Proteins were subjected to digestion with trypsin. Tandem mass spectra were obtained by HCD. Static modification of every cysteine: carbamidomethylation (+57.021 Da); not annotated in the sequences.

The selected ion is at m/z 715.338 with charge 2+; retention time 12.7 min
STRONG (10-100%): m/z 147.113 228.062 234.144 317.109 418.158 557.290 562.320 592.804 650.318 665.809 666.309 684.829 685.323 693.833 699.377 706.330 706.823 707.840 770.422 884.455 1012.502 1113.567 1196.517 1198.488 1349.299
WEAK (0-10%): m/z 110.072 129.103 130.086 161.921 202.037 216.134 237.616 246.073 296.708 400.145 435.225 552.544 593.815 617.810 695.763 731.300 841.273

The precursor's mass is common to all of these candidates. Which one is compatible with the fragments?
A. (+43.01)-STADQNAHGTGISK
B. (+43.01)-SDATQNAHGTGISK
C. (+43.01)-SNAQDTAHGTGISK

Candidate B. Match counts for b and y ions: 11 for A, 16 for B and 8 for C.

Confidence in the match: firm
Fragment ions: 110.072 is Imm-H | 129.103 is y1-H2O | 130.086 is y1-NH3 | 147.113 is y1 | 216.134 is y2-H2O | 228.062 is b2-H2O | 234.144 is y2 | 246.073 is b2 | 317.109 is b3 | 400.145 is b4-H2O | 418.158 is b4 | 557.290 is y11^2 | 562.320 is y6 | 592.804 is y12^2 | 650.318 is y13^2 | 699.377 is y7 | 706.330 is prec-H2O^2 | 706.823 is prec-NH3^2 | 731.300 is b7 | 770.422 is y8 | 884.455 is y9 | 1012.502 is y10 | 1113.567 is y11 | 1196.517 is b12